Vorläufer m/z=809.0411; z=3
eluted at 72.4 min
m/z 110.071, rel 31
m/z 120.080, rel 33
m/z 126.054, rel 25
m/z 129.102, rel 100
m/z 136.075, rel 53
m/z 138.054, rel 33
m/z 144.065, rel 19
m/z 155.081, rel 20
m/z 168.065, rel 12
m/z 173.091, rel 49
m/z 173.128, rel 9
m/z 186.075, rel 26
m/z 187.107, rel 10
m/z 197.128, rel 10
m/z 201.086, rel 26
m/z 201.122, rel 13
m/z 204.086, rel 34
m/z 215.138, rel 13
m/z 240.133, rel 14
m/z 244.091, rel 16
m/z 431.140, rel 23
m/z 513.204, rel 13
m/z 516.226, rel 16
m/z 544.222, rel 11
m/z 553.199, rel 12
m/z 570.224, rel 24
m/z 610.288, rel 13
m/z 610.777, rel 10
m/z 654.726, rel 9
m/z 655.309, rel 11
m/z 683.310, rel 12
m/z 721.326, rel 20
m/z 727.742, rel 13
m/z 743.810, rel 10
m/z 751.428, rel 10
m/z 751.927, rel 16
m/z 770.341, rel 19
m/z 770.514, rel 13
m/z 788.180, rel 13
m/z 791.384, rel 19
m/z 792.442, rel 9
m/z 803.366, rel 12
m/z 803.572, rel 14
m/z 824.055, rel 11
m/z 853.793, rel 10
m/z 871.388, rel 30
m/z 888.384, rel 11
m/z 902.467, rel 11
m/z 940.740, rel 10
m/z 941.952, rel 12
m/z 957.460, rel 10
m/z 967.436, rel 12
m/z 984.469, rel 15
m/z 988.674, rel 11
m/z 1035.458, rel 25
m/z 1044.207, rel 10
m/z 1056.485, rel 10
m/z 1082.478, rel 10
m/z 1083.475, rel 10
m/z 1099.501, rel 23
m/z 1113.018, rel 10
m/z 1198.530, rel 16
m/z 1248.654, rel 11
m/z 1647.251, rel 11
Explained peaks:
110.07	immonium H
120.08	immonium F
136.08	immonium Y
173.09	a(2)
173.13	int(SL-CO)
197.13	int(LT-H2O)
201.09	b(2)
201.12	int(SL)
215.14	int(LT)
244.09	y(2)-H2O
431.14	b(4)
513.20	y(4)
516.23	a(5)
544.22	b(5)
553.20	y(5)-NH3
570.22	y(5)
683.31	y(6)
721.33	b(12) 2+
770.34	y(7)
803.37	precursor-NH3 3+
871.39	y(8)
888.38	b(8)
967.44	y(9)-NH3
984.47	y(9)
1035.46	b(9)
1082.48	y(10)-NH3
1083.48	y(10)-NH3 isotope
1099.50	y(10)
1113.02	y(19) 2+
1198.53	b(10)
Sequence: AEDDLKTDFYKDLTSLGHNEN [99%]
PTMs: none
Molecular formula: C104H157N27O40
Bond coverage: 13 of 20
Protein match: Complement component C6 (C6, P13671)
Residues: 246-266
Protein's organism: Homo sapiens
Precursor neutral mass: 2424.101 Da
Residues the ladder does not order: A1-E2, K6-D8, H18-N21

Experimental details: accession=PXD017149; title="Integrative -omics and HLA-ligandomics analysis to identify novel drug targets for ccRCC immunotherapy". Origin (species): Homo sapiens. There was no protease digestion in this experiment. Spectra were acquired by HCD fragmentation; the instrument was LTQ Orbitrap.